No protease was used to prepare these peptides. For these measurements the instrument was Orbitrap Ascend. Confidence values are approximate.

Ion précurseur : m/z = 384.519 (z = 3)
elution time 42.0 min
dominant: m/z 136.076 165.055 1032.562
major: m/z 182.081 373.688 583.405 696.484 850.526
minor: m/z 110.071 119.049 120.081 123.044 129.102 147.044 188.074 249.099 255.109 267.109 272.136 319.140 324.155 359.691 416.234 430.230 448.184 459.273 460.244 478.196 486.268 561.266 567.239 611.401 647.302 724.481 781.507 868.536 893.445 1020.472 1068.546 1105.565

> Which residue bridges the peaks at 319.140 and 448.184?
Gap of 129.044 observed, consistent with residue mass 129.043 for glutamate (E).

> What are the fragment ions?
182.08 (y1+ +Y), 319.14 (y2+ +H), 448.18 (y3+ +E), 561.27 (y4+ +I), 478.20 (b4+), 110.07 (Imm-H), 136.08 (Imm-Y)

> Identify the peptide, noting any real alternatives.
#1 SKM(+15.99)DLIEHY - very strong, 99%

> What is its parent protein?
GPN-loop GTPase 2 (GPN2, Q9H9Y4), residues 178 to 186.

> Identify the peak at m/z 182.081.
mz=182.081; ion=y1+; description=the last residue (Y), charge 1+

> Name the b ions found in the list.
b4.